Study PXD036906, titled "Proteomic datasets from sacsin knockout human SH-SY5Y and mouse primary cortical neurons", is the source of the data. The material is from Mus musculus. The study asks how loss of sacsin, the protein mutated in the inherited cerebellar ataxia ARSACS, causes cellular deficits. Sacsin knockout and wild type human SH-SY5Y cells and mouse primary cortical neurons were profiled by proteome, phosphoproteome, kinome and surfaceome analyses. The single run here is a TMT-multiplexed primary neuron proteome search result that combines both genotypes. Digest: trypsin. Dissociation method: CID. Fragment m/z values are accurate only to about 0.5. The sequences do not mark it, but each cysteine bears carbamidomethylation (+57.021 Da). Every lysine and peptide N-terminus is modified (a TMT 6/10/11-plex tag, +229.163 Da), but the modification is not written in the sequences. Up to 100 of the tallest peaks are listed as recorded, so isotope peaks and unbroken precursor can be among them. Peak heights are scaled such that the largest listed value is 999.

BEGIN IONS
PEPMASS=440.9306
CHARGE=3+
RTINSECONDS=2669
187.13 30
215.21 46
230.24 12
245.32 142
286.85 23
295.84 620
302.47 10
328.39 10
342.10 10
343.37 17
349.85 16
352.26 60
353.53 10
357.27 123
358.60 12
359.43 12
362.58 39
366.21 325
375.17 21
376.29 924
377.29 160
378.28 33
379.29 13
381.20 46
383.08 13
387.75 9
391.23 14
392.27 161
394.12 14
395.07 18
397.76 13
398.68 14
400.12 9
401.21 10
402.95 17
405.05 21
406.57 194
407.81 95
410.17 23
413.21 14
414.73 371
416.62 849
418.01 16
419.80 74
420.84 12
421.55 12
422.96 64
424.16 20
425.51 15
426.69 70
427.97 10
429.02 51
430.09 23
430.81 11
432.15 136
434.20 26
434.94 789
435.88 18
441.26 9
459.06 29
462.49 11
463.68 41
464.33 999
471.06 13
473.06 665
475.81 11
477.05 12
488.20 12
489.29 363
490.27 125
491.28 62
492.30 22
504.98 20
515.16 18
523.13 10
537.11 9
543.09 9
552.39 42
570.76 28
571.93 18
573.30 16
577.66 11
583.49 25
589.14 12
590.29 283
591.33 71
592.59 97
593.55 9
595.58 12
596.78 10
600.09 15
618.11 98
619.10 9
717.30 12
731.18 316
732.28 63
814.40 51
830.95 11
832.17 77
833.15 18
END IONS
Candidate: DLDASTLK
Estimated probability: 95%
Monoisotopic mass: 1319.7702 Da
Precursor error: -0.2 ppm
Taxon: Mus musculus
Order taken from the database: D1-L2, D3-S5
Annotated peaks:
376.29,y(1)
489.29,y(2)
245.32,y(2)++
590.29,y(3)
295.84,y(3)++
432.15,y(6)++
731.18,b(5)
366.21,b(5)++
416.62,b(6)++
473.06,b(7)++
357.27,b(5)-H2O++
464.33,b(7)-H2O++
434.94,p-H2O+++
377.29,y(1) isotope
490.27,y(2) isotope
591.33,y(3) isotope
732.28,b(5) isotope